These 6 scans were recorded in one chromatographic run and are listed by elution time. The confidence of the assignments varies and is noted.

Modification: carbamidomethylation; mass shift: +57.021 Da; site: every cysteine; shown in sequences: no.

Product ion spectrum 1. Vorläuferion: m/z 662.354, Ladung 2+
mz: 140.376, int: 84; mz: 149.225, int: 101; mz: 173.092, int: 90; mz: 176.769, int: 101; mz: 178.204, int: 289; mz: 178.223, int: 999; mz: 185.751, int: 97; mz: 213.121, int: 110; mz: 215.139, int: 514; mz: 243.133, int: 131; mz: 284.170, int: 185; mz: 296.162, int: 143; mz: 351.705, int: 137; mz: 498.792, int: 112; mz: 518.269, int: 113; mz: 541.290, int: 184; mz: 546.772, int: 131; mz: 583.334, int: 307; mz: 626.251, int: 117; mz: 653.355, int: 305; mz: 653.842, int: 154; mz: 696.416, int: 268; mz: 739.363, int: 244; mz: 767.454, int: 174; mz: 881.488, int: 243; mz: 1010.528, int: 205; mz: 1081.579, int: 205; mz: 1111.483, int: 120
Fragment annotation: 215.139 [a2+], 243.133 [b2+], 284.170 [y2+], 296.162 [b3-H2O+], 541.290 [y9++], 583.334 [y4+], 653.355 [parent-H2O++], 653.842 [parent-NH3++], 696.416 [y5+], 767.454 [y6+], 881.488 [y7+], 1010.528 [y8+], 1081.579 [y9+]
Peptide: EIAENALGK[GG]HK
How sure: 98%
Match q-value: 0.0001; From protein: Heterogeneous nuclear ribonucleoprotein H3 (HNRNPH3, P31942)

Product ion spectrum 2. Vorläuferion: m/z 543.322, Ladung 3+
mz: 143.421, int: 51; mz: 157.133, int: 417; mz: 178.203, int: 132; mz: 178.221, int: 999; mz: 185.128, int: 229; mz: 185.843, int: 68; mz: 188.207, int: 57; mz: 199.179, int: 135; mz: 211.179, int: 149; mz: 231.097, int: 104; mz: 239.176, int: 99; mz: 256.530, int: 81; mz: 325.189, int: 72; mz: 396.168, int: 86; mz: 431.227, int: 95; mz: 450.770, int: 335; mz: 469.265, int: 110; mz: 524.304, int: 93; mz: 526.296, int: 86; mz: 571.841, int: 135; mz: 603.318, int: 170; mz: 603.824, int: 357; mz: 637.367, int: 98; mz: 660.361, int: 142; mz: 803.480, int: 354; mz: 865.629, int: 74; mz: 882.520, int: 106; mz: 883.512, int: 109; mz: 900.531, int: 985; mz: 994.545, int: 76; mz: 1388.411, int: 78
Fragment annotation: 157.133 [a2+], 185.128 [b2+], 431.227 [int STK[GG]], 450.770 [y8++], 571.841 [y9++], 803.480 [y7+], 882.520 [y8-H2O+], 883.512 [y8-NH3+], 900.531 [y8+]
Peptide: AILSTK[GG]PPGTFLLR
How sure: 90%
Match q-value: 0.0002; From protein: Signal transducer and activator of transcription 3 (STAT3, P40763)

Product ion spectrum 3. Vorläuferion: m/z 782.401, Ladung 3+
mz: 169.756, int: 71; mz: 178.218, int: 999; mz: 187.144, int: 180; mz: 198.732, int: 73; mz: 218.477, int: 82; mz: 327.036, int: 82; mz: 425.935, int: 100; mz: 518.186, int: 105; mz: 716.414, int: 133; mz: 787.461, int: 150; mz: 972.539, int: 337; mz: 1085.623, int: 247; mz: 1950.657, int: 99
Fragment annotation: 187.144 [a2+], 716.414 [y4+], 787.461 [y5+], 972.539 [y7+], 1085.623 [y8+]
Peptide: TIQQCCENILLNAAWLK[GG]R
How sure: 60%
Close rivals: other (40%)

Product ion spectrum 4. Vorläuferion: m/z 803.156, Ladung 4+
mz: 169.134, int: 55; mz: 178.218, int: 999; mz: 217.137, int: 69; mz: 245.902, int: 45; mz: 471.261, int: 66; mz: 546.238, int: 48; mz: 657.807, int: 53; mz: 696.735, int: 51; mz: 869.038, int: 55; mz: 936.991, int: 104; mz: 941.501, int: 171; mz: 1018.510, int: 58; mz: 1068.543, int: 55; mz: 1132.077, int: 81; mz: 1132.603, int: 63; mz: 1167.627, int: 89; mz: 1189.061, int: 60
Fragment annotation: 217.137 [a2+], 471.261 [y8++], 936.991 [y15++], 941.501 [y8+], 1018.510 [y16++], 1132.077 [y18++], 1167.627 [y19++]
Peptide: LMNDMTAVALNYGIYK[GG]QDLPSLDEKPR
How sure: 60%
Close rivals: other (40%)

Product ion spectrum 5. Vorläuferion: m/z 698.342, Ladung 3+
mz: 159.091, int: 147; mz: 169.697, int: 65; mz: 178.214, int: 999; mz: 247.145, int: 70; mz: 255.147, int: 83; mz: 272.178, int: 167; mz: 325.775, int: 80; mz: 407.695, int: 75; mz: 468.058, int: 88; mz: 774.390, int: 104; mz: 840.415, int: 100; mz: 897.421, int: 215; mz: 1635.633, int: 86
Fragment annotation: 159.091 [immonium W], 272.178 [a2+], 774.390 [y11++], 897.421 [y13++]
Peptide: WLDMLNNWDKWMAK[GG]K
How sure: 30%
Close rivals: WLDMLNNWDK[GG]WMAKK (20%); WLDMLNNWDKWMAKK[GG] (5%); other (45%)
Same sequence; the site is what is uncertain.

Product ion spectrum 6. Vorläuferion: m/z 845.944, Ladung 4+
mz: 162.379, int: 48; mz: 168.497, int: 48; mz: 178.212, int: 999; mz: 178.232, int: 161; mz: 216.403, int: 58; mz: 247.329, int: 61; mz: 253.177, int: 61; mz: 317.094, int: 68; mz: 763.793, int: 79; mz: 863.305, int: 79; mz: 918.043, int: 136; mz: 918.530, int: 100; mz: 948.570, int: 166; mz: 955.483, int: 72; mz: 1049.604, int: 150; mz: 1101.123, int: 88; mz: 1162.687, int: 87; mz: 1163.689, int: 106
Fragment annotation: 863.305 [b8+], 918.043 [y15++], 948.570 [y8+], 1049.604 [y9+], 1162.687 [y10+], 1163.689 [y10+ iso1]
Peptide: SCCAPSEAVK[GG]SAAIPYWLLLTPQHLNVIK
How sure: 60%
Close rivals: other (40%)

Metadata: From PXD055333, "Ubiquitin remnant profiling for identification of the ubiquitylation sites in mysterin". The material is from Homo sapiens. The digestion used trypsin. The instrument was Orbitrap Fusion Lumos, and the fragmentation method was HCD.